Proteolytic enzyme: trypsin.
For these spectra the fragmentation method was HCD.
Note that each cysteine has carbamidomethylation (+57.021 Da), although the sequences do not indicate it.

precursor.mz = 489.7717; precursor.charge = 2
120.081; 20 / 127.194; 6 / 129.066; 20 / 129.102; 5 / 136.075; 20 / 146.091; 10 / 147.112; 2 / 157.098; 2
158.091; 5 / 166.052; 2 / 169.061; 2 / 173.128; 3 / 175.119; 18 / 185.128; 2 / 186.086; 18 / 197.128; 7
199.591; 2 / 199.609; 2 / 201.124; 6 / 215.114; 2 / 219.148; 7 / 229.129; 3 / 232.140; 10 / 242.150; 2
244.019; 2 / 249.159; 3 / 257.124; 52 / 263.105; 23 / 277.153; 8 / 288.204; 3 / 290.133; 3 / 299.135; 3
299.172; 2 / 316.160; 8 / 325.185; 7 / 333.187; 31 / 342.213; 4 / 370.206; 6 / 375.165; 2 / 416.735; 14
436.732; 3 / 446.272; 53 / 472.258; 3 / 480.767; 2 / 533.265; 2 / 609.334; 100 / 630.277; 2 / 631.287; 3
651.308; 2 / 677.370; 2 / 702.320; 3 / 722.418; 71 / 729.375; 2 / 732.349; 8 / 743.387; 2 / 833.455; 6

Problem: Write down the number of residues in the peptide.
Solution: 9 residues long.

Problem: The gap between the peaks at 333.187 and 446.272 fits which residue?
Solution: Subtraction gives 113.085, which matches the residue mass of leucine or isoleucine (L/I) (113.084).

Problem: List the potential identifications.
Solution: AGQLYITGR
Chance of being right: 0.99

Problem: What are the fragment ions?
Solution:
y5: 609.334
y6: 722.418
y4: 446.272
b3: 257.124
y3: 333.187
b2: 129.066
Y immonium: 136.075
GQ internal: 186.086
y1: 175.119
y7-H2O++: 416.735
y2: 232.140
y3-NH3: 316.160
LY internal: 277.153
b4: 370.206
y7-NH3: 833.455
y1-NH3: 158.091
a4: 342.213
LY-CO internal: 249.159
a3: 229.129
b5: 533.265
QL internal: 242.150
y2-NH3: 215.114
GQL internal: 299.172
precursor-H2O++: 480.767

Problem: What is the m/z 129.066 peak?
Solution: m/z 129.066: b2, the first 2 residues (AG), charge 1+.